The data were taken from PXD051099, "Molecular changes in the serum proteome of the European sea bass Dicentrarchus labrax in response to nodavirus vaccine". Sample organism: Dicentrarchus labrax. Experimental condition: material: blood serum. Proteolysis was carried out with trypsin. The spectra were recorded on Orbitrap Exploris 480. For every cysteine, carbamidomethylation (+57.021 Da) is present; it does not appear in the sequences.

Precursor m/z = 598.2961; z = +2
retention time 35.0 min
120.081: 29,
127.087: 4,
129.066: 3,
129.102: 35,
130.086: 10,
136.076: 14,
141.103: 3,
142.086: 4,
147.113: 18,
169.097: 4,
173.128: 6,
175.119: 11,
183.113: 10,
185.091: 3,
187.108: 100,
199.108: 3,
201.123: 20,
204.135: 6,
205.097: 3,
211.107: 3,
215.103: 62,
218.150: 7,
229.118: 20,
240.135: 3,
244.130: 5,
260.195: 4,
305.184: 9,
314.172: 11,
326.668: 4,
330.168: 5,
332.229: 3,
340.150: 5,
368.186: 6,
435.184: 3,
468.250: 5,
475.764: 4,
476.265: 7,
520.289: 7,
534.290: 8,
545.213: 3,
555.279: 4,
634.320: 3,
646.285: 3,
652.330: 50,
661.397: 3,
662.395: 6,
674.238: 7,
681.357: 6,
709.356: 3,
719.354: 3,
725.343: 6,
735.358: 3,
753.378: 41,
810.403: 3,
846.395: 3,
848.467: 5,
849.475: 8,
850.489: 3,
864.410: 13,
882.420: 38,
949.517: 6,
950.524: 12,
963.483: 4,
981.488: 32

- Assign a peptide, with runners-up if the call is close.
  DVVETPSYSAK [0.99]

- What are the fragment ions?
  147.113 is y1 | 218.150 is y2 | 305.184 is y3 | 468.250 is y4 | 555.279 is y5 | 652.330 is y6 | 326.668 is y6²⁺ | 753.378 is y7 | 882.420 is y8 | 981.488 is y9 | 215.103 is b2 | 314.172 is b3 | 129.102 is y1-H2O | 130.086 is y1-NH3 | 201.123 is y2-NH3 | 634.320 is y6-H2O | 368.186 is y7-H2O²⁺ | 864.410 is y8-H2O | 963.483 is y9-H2O | 187.108 is a2 | 185.091 is int(PS) | 199.108 is int(TP) | 211.107 is int(VE-H2O) | 229.118 is int(VE) | 330.168 is int(VET) | 435.184 is int(PSYS) | 136.076 is immonium Y